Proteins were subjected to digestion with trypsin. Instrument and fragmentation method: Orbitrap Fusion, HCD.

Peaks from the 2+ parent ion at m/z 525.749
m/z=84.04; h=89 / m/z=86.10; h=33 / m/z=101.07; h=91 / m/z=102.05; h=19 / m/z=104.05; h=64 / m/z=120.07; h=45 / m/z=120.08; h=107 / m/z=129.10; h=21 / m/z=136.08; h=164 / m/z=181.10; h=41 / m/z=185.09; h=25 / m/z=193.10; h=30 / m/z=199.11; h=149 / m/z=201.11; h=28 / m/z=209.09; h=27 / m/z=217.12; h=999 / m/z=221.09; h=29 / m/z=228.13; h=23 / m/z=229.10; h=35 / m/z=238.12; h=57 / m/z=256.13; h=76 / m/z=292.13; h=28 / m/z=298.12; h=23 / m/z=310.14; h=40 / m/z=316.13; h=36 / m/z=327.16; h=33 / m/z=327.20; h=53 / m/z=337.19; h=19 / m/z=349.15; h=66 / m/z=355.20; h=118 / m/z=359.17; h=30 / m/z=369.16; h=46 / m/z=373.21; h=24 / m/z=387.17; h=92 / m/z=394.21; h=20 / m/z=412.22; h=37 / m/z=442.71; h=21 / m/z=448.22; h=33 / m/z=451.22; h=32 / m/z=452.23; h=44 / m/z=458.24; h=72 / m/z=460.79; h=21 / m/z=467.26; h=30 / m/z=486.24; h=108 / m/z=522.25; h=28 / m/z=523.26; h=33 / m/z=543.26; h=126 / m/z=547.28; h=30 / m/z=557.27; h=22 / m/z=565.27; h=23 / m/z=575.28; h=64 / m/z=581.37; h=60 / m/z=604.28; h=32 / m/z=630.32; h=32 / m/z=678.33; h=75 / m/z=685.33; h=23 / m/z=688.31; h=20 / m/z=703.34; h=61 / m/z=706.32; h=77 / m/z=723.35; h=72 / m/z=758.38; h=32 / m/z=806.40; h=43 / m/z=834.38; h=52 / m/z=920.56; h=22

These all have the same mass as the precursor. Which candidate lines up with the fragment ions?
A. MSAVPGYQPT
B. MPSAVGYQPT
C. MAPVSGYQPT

B; MPSAVGYQPT.

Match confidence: 99%
Peak assignments:
imm. Q-NH3	84.04
imm. Q	101.07
y1-H2O	102.05
imm. M	104.05
y1	120.07
imm. Y	136.08
int PS	185.09
int GY-CO	193.10
y2-H2O	199.11
a2	201.11
y2	217.12
int GY	221.09
int AVG	228.13
b2	229.10
int PSA-H2O	238.12
int PSA	256.13
int YQ	292.13
b3-H2O	298.12
b3	316.13
y3-H2O	327.16
int GYQ	349.15
int PSAV	355.20
a4	359.17
b4-H2O	369.16
b4	387.17
int PSAVG	412.22
int VGYQ	448.22
a5	458.24
b5	486.24
b6	543.26
int PSAVGY	575.28
a7	678.33
b7-H2O	688.31
b7	706.32
b8	834.38